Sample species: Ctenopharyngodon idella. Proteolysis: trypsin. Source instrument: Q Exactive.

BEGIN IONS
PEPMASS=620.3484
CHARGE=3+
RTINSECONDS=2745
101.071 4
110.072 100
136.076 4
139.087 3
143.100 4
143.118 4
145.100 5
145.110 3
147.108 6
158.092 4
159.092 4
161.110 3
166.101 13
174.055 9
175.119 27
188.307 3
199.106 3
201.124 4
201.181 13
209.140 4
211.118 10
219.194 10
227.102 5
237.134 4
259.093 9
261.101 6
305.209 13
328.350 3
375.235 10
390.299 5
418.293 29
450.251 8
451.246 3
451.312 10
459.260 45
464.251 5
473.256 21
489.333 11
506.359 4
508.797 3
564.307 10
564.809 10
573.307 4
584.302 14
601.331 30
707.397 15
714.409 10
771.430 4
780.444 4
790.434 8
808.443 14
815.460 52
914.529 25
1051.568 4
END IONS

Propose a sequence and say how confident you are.
  (+304.21)-IAW(+31.99)THVTIPESLR - 90%

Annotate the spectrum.
imm(H): 110.07
y7: 815.46
y5: 601.33
b1: 418.29
y1: 175.12
y8: 914.53
b5(2+): 473.26
b3: 707.40
b4: 808.44
y5-NH3: 584.30
intact tag: 305.21
b2: 489.33
y3: 375.24
y6: 714.41
b7-H2O(2+) isotope: 564.81
b7-H2O(2+): 564.31
b4-H2O: 790.43
b5-H2O(2+): 464.25
a1: 390.30
PE internal: 227.10
imm(W): 159.09
HV internal: 237.13
y9: 1051.57
b7(2+): 573.31
HV-CO internal: 209.14
VT internal: 201.12
y1-NH3: 158.09
PE-CO internal: 199.11

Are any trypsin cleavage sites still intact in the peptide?
No.